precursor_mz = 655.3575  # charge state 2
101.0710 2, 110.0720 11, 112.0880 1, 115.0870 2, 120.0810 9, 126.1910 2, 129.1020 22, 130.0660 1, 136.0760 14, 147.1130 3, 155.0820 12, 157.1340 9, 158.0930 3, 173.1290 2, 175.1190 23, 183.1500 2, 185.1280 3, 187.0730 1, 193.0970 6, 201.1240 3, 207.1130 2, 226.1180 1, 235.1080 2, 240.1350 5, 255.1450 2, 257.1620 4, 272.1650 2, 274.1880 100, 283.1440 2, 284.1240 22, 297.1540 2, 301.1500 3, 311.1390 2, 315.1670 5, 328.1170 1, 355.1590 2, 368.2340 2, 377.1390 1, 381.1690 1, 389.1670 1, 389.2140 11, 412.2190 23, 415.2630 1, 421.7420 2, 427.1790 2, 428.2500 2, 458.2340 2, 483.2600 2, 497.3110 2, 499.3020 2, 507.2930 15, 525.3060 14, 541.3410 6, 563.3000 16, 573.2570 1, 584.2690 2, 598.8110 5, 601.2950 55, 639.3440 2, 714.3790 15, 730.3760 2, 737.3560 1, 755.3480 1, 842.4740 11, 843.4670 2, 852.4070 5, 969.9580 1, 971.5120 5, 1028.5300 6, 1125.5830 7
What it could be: {"LAPGEKIPDDVR": 0.99}
Mods: none
Monoisotopic mass: 1308.7038 Da
Matched intensity: 71%
Bond coverage: 10 of 11
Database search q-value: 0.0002
Protein match: AMP-activated protein kinase glycogen-binding domain-containing protein (NCU03870, V5IM39)
Fragment assignments:
175.1190 → y1
274.1880 → y2
389.2140 → y3
601.2950 → y5
714.3790 → y6
842.4740 → y7
421.7420 → y7++
971.5120 → y8
1028.5300 → y9
1125.5830 → y10
563.3000 → y10++
598.8110 → y11++
185.1280 → b2
158.0930 → y1-NH3
257.1620 → y2-NH3
584.2690 → y5-NH3
157.1340 → a2
155.0820 → internal PG
187.0730 → internal GE
226.1180 → internal APG
284.1240 → internal PGE
297.1540 → internal GEK-H2O
315.1670 → internal GEK
355.1590 → internal APGE
412.2190 → internal PGEK
427.1790 → internal PDDV
428.2500 → internal GEKI
525.3060 → internal PGEKI
112.0880 → R-NH3 immonium

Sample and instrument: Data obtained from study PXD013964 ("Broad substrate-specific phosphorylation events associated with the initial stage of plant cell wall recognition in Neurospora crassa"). The biological source of the sample is Neurospora crassa. Cleaved with trypsin. Spectrometer: Q Exactive.